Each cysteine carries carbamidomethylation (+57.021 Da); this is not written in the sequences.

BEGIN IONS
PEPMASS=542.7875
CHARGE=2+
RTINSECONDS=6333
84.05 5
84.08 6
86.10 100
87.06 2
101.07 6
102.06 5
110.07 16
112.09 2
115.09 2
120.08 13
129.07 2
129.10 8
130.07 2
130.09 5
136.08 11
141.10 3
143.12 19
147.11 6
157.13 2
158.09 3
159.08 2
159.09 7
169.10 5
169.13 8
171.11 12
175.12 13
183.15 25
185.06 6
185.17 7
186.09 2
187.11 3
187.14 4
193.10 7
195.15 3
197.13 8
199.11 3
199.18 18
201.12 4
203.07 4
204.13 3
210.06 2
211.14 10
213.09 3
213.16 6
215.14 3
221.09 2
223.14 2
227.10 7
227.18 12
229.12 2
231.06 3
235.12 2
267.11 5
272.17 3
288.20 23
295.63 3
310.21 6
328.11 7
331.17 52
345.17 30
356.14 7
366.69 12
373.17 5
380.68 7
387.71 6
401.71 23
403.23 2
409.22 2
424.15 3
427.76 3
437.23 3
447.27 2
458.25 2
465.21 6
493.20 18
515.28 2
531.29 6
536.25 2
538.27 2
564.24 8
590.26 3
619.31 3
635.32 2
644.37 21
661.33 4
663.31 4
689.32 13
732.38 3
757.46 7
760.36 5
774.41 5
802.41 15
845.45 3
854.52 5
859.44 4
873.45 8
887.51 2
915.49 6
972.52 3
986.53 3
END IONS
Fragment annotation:
y1 +R 175.12
y2 +L 288.20
y3 +D 403.23
y4 +Q 531.29
y5 +L 644.37
y6 +I 757.46
y7 +P 854.52
y7²⁺ 427.76
b2 +DD 231.06
b3 +P 328.11
y1-NH3 158.09
a2 203.07
imm. Q-NH3 84.05
imm. L/I 86.10
imm. Q 101.07
imm. R-NH3 112.09
Best hit: DDPILQDLR
Conf.: very high
Lower-ranked matches: n/a
Mods: none | Formula: C46H77N13O17 | Calculated monoisotopic mass: 1083.5560 Da | Error: +4.1 ppm | Share of listed intensity explained: 27% | Bonds covered: 7 of 8 | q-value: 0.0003 | Protein: ABC transporter domain-containing protein (abt-4, Q9TXV8) | Position in protein: 930-938 | Taxon: Caenorhabditis elegans

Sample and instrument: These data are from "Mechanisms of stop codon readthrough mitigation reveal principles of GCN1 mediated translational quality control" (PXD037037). Organisms in this study: Caenorhabditis elegans and Homo sapiens. Enzyme: trypsin. Tandem mass spectra were obtained on Q Exactive HF by means of HCD fragmentation.